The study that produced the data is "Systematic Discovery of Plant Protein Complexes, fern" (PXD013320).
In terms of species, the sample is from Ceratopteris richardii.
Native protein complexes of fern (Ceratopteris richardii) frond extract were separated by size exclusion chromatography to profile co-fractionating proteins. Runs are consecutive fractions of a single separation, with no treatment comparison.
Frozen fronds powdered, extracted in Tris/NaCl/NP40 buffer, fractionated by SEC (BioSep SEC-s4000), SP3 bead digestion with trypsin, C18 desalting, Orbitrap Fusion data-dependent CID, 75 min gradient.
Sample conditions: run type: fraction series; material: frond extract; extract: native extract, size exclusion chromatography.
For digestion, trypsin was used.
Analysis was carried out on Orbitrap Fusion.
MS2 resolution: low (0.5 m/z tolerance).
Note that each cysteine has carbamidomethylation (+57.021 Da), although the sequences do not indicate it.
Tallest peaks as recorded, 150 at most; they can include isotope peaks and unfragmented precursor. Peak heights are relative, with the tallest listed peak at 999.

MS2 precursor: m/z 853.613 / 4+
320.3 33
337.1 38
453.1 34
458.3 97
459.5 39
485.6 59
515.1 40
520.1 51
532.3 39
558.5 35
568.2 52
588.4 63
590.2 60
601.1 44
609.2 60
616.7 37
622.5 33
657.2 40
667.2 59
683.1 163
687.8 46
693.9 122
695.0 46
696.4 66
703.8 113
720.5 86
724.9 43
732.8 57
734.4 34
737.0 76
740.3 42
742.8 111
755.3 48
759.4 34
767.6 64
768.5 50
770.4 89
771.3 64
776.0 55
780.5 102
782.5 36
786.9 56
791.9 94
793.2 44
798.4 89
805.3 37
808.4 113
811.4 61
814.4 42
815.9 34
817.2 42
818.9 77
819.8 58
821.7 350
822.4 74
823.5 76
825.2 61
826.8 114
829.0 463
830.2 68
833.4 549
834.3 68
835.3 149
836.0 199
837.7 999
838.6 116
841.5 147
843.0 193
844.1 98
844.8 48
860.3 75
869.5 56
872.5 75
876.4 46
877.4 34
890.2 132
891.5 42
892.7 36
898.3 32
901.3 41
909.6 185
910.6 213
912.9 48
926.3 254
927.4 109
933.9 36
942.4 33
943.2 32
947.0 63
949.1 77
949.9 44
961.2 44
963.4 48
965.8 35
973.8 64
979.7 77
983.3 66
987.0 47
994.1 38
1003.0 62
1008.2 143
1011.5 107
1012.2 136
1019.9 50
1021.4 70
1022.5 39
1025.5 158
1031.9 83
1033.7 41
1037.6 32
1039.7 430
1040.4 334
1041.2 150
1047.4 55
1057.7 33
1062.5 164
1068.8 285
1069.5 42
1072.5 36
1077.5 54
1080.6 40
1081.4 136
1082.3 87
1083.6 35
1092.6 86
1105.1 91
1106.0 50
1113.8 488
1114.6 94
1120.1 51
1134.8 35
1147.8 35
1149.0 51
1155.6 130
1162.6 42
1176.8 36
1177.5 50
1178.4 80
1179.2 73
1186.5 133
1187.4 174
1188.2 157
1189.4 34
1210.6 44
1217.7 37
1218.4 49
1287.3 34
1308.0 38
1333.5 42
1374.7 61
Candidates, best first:
* HAEDDDGGELM[+15.9949]FGGM[+15.9949]DSNHFTGTHTYVPVSR: high, 99%
Chemical formula: C143H207N41O53S2
Theoretical neutral mass: 3410.4204 Da
Explained intensity: 27%
Cleavages seen: 14 of 30
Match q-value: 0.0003
Stretches of unproven order: H1-A2, E3-D4, G8-E9, G13-M15, D16-F20, T21-H24, Y26-V27, P28-R31
Fragment ions: 458.3 y(4), 720.5 y(6) +YV, 821.7 y(7) +T, 1217.7 y(11), 909.6 y(16)++, 693.9 y(19)+++ +GGM[+15.9949], 1113.8 y(20)++ +F, 1187.4 y(21)++ +M[+15.9949], 791.9 y(21)+++, 910.6 y(25)+++, 1068.8 y(29)+++, 453.1 b(4), 568.2 b(5) +D, 740.3 b(7) +DG, 926.3 b(9) +GE, 1186.5 b(11) +LM[+15.9949], 1333.5 b(12) +F, 843.0 y(15)-H2O++, 683.1 y(12)++ or b(6), 1011.5 y(18)++ or a(10), 1039.7 b(10) or y(19)++, 459.5 y(4) isotope, 927.4 b(9) isotope